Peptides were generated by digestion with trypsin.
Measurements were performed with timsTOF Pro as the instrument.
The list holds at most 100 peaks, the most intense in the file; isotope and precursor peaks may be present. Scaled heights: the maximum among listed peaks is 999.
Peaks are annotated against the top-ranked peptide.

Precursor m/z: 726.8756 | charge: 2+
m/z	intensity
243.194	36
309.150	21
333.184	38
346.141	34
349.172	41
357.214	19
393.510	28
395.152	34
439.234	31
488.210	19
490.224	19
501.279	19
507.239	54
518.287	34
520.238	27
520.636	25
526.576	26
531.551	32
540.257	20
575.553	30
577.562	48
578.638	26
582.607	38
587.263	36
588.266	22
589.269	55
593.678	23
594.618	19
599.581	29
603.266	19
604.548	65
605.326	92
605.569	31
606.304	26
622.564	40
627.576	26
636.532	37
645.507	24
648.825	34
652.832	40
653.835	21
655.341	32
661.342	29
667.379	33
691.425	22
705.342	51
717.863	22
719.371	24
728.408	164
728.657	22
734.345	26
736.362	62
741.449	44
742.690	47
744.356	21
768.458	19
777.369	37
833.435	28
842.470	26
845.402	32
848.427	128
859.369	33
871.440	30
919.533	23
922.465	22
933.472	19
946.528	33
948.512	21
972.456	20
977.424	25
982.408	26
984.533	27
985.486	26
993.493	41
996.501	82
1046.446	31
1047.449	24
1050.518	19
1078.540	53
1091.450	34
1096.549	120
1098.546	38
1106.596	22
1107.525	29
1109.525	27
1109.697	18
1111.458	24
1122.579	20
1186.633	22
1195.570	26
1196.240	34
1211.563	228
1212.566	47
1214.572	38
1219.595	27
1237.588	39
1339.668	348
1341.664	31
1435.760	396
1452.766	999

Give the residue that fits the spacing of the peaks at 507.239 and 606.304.
gap=99.065; residue=valine (V); residue mass=99.068

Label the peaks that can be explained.
y3 +DSK 349.172; y5 +AS 507.239; y6 +V 606.304; y8 +LE 848.427; y10 +TF 1096.549; y11 +D 1211.563; y12 +K 1339.668; b3 +IKD 357.214; b5 +TF 605.326; b8 +LEV 946.528; b11 +ASD 1219.595; y5-NH3 490.224; y6-NH3 589.269; y10-H2O 1078.540; y10-NH3++ 540.257; y12-H2O++ 661.342; precursor-H2O++ 717.863; y11 iso1 1212.566

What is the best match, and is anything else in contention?
1. IKDTFLEVASDSK (99%)

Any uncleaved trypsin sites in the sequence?
1 in total, after K2.

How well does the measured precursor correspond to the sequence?
m/z (calc) = 726.8827; error = -9.7 ppm.